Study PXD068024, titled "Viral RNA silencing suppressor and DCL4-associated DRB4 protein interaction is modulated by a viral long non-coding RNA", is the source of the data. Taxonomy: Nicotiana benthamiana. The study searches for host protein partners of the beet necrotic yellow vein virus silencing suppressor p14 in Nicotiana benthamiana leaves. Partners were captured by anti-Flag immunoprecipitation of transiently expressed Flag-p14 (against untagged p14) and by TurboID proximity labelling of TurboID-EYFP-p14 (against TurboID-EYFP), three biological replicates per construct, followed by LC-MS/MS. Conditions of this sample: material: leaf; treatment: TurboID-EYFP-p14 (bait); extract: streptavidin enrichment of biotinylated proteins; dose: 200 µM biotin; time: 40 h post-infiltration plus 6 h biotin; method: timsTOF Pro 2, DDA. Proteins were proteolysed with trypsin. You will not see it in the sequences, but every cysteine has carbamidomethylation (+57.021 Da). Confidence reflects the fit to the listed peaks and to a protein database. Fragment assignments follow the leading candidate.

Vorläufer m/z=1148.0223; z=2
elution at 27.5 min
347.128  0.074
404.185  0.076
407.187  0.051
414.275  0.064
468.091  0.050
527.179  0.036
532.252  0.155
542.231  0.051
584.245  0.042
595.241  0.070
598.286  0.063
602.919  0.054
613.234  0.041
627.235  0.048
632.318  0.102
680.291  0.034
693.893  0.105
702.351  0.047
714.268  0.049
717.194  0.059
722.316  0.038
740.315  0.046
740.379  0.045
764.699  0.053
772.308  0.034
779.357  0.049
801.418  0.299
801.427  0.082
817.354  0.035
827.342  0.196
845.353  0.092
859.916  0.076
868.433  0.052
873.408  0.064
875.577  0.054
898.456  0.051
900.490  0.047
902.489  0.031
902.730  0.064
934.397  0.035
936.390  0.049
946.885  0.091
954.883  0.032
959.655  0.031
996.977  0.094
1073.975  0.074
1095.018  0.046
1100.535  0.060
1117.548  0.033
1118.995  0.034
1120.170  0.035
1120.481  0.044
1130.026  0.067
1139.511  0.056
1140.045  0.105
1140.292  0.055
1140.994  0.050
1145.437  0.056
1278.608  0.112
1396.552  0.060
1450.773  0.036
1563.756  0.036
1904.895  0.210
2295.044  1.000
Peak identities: [(404.185, "y3+"), (532.252, "y4+"), (801.418, "y7+"), (900.490, "y8+"), (1563.756, "y14+"), (1904.895, "y17+"), (845.353, "b8+"), (714.268, "b7-H2O+"), (827.342, "b8-H2O+"), (817.354, "a8+"), (1139.511, "precursor-NH3++"), (2295.044, "precursor+")]
Proposed sequence: ESSSPEDLGNYTDVGLVQDNR, 90%
Modified residues: none; Formula: C94H147N27O40; Monoisotopic mass: 2294.0299 Da; Precursor error: +0.1 ppm; Intensity explained: 43%; Bond coverage: 7 of 20; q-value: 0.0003; Observed mass: 2294.030 Da; Residues whose order the peaks leave open: E1-S4, P5-D7, G9-D13, G15-V17, D19-R21